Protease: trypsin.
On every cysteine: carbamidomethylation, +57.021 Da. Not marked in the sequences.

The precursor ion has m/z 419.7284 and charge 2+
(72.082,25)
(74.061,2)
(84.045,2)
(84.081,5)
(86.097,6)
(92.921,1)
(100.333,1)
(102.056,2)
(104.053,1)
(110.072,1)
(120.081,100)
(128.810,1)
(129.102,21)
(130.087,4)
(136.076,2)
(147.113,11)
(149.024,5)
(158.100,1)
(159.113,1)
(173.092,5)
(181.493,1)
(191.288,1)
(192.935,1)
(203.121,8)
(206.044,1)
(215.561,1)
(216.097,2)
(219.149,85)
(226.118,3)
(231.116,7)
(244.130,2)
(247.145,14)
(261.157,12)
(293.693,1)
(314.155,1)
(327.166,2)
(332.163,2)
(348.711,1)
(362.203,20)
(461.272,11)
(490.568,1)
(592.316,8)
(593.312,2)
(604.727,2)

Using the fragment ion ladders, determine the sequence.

The precursor is at m/z 419.7284, its charge is 2+, and its neutral mass is 837.442 Da.

Start at 19.018 (water plus a proton) and follow the y series from the C-terminus:
y1 147.113: +128.095 = K
y2 261.157: +114.044 = N
y3 362.203: +101.046 = T
y4 461.272: +99.069 = V
y5 592.316: +131.044 = M
From the last y ion up to MH+: 246.13 = a gap (could be F + V, in either order)

From these steps alone: [246.13 Da]MVTNK.

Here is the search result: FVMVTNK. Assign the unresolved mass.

246.13 = FV (calculated 246.137)
Total: 837.442 Da calculated, 837.442 Da from the precursor.

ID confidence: confident
Marked peaks: 72.08 [imm(V)]; 74.06 [imm(T)]; 84.08 [imm(K-NH3)]; 104.05 [imm(M)]; 120.08 [imm(F)]; 129.10 [y1-H2O]; 130.09 [y1-NH3]; 147.11 [y1]; 203.12 [internal VM-CO]; 216.10 [internal TN]; 219.15 [a2]; 231.12 [internal VM]; 244.13 [y2-NH3]; 247.15 [b2]; 261.16 [y2]; 314.16 [internal MVT-H2O]; 332.16 [internal MVT]; 362.20 [y3]; 461.27 [y4]; 592.32 [y5]